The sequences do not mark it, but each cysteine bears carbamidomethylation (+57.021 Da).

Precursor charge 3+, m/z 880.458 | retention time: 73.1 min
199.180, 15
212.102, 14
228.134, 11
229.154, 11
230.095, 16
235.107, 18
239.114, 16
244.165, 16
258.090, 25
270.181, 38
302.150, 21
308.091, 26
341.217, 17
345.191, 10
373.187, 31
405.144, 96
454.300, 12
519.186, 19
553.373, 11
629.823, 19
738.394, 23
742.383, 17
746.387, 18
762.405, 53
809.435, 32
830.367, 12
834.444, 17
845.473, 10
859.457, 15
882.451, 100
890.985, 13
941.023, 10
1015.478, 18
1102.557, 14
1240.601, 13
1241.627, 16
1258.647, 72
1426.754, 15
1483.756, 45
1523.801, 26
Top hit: KHEIMVAPDKEYLLIVIQNPCE 90%
Modified residues: only the fixed ones
Matched intensity: 25%
Cleavages seen: 7 of 21
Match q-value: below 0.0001
Protein match: Dynein light chain roadblock-type 2 (DYNLRB2, A0AC11EJP9)
Species: Ovis aries
Observed mass: 2638.352 Da
Order taken from the database: K1-V6, P8-L14, V16-Q18, C21-E22
Ions assigned: 308.091 y2; 405.144 y3; 519.186 y4; 738.394 b6; 809.435 b7; 834.444 b14++; 890.985 b15++; 341.217 VIQ internal
Probably mixed in: GVLIAVLDTGVDPGAPGMQVTTDGKPK [z=3] - 244.165 y2; 270.181 b3; 454.300 b5; 553.373 b6; 845.473 y8; 1258.647 y12; 1483.756 y15

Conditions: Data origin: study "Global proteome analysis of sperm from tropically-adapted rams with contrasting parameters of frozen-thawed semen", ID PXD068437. Taxonomy: Ovis aries. The sample: strain: hair sheep. Cleaved with trypsin. Instrument used: Q Exactive Plus.